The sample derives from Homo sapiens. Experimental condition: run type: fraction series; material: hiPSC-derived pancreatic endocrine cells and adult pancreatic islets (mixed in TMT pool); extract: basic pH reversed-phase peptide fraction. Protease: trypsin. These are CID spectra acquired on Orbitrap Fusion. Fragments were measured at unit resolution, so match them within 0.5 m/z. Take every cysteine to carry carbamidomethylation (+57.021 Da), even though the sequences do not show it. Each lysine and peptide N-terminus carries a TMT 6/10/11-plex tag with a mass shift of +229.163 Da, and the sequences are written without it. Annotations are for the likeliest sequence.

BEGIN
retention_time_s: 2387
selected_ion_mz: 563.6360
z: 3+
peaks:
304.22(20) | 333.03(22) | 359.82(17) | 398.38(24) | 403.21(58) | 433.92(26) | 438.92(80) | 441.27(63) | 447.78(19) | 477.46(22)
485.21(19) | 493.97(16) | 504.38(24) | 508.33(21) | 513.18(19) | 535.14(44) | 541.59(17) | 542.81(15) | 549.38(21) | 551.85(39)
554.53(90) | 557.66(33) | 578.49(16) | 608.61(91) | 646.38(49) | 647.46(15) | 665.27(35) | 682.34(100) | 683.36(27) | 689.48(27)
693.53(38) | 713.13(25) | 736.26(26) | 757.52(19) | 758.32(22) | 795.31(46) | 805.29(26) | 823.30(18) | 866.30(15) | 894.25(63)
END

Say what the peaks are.
304.22,y2
441.27,y3
554.53,y4
682.34,y5
795.31,y6
398.38,y6 2+
866.30,y7
433.92,y7 2+
477.46,y8 2+
513.18,y9 2+
665.27,b4
736.26,b5
823.30,b6
894.25,b7
447.78,b7 2+
693.53,b11 2+
758.32,b12 2+
403.21,b6-H2O 2+
438.92,b7-H2O 2+
557.66,prec-H2O 3+
683.36,y5 isotope

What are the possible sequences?
NFSSASALQIHER
Assignment confidence: 99%

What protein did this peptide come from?
Sal-like protein 4 (SALL4, Q9UJQ4), residues 878 to 890.

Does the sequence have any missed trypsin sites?
It has none.

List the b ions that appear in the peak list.
b4, b5, b6, b7, b11 and b12.

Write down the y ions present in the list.
y2, y3, y4, y5, y6, y7, y8 and y9.